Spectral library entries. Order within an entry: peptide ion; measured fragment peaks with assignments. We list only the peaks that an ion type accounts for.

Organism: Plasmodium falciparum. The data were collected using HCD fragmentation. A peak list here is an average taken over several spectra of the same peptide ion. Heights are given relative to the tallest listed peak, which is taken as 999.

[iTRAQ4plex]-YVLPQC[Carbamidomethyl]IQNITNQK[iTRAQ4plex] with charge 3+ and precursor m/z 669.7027
m/z 101.07, intensità 78 "Q immonium";
m/z 133.04, intensità 235 "C(cam) immonium";
m/z 136.08, intensità 118 "Y immonium";
m/z 145.11, intensità 320 "intact tag";
m/z 226.12, intensità 227 "internal PQ";
m/z 243.11, intensità 82 "internal QN";
m/z 291.22, intensità 419 "y1";
m/z 308.17, intensità 177 "b1";
m/z 386.15, intensità 153 "internal PQC[Carbamidomethyl]";
m/z 401.27, intensità 67 "y2-18";
m/z 402.25, intensità 157 "y2-17";
m/z 407.24, intensità 481 "b2";
m/z 419.28, intensità 122 "y2";
m/z 492.33, intensità 116 "a3";
m/z 520.33, intensità 999 "b3";
m/z 533.32, intensità 200 "y3";
m/z 617.34, intensità 54 "y4-17";
m/z 634.37, intensità 437 "y4";
m/z 745.44, intensità 150 "b5";
m/z 747.45, intensità 111 "y5";
m/z 861.50, intensità 129 "y6";
m/z 905.47, intensità 67 "b6";
m/z 972.53, intensità 81 "y7-17";
m/z 989.56, intensità 64 "y7"
Probability correct: 99%

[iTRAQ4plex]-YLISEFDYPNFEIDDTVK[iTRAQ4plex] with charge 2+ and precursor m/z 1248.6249
m/z 136.08, intensità 273 "Y immonium";
m/z 145.11, intensità 396 "intact tag";
m/z 212.10, intensità 192 "internal PN";
m/z 280.18, intensità 104 "a1";
m/z 291.22, intensità 999 "y1";
m/z 308.17, intensità 544 "b1";
m/z 359.17, intensità 87 "internal PNF";
m/z 390.28, intensità 225 "y2";
m/z 393.26, intensità 79 "a2";
m/z 421.26, intensità 784 "b2";
m/z 488.22, intensità 140 "internal PNFE";
m/z 491.33, intensità 451 "y3";
m/z 506.35, intensità 141 "a3";
m/z 534.34, intensità 597 "b3";
m/z 588.35, intensità 70 "y4-18";
m/z 603.36, intensità 213 "b4-18";
m/z 606.36, intensità 344 "y4";
m/z 621.37, intensità 147 "b4";
m/z 721.39, intensità 242 "y5";
m/z 732.41, intensità 162 "b5-18";
m/z 750.42, intensità 202 "b5";
m/z 834.47, intensità 154 "y6";
m/z 963.51, intensità 88 "y7";
m/z 1012.51, intensità 400 "b7";
m/z 1110.58, intensità 86 "y8";
m/z 1321.68, intensità 252 "y10";
m/z 1484.74, intensità 91 "y11"
Probability correct: 99%

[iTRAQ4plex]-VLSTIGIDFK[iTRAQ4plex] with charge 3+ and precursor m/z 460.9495
m/z 143.12, intensità 365 "internal IG-28";
m/z 145.11, intensità 265 "intact tag";
m/z 171.11, intensità 107 "internal IG";
m/z 201.12, intensità 43 "internal LS";
m/z 216.18, intensità 102 "a1";
m/z 229.12, intensità 45 "internal ID";
m/z 244.18, intensità 224 "b1";
m/z 286.14, intensità 47 "internal GID";
m/z 291.22, intensità 912 "y1";
m/z 357.26, intensità 238 "b2";
m/z 426.28, intensità 219 "b3-18";
m/z 438.28, intensità 999 "y2";
m/z 444.30, intensità 165 "b3";
m/z 517.35, intensità 48 "a4";
m/z 527.33, intensità 454 "b4-18";
m/z 535.30, intensità 48 "y3-18";
m/z 545.34, intensità 242 "b4";
m/z 553.31, intensità 461 "y3";
m/z 640.42, intensità 60 "b5-18";
m/z 715.45, intensità 146 "b6";
m/z 723.42, intensità 107 "y5"
Probability correct: 99%